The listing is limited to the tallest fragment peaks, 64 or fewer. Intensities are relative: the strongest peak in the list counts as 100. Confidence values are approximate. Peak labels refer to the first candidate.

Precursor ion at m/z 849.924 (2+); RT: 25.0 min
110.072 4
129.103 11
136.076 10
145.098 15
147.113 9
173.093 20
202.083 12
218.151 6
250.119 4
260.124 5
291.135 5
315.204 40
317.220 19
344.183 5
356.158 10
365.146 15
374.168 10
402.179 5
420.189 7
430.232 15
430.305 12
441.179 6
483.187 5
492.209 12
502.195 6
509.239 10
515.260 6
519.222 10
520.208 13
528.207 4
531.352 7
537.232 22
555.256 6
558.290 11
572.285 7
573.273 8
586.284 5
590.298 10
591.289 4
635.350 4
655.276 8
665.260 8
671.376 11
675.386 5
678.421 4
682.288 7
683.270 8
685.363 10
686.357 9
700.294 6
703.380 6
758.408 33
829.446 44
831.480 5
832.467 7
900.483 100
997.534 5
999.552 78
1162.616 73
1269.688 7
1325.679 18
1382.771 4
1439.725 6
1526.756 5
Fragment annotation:
129.103	y1-H2O
136.076	imm. Y
145.098	a2
147.113	y1
173.093	b2
202.083	internal SN
218.151	y2
260.124	b3
315.204	y3
356.158	b4-H2O
365.146	internal SNY
374.168	b4
430.232	y4
441.179	internal NYY
509.239	a5
519.222	b5-H2O
520.208	b5-NH3
537.232	b5
558.290	y5
671.376	y6
682.288	b6-H2O
683.270	b6-NH3
700.294	b6
758.408	y7
829.446	y8
900.483	y9
999.552	y10
1162.616	y11
1325.679	y12
1439.725	y13
1526.756	y14
Best match: TASNYYVAASLQDPAK 99%
Mods: none
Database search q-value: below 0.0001
From protein: DSBA-like thioredoxin domain protein (DVU_0034, Q72G27)
Residues: 147-162
Taxon: Nitratidesulfovibrio vulgaris
Observed mass: 1697.833 Da
Order not shown by the fragments: T1-A2

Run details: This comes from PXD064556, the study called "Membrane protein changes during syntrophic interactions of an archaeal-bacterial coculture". The study covers Nitratidesulfovibrio vulgaris str. Hildenborough and Methanococcus maripaludis S2. The sample: material: whole cells; medium: CCMA medium, anaerobic, 37 °C; time: stationary phase. Digestion of the proteins employed trypsin. How were the spectra acquired? On Orbitrap Exploris 480, using HCD.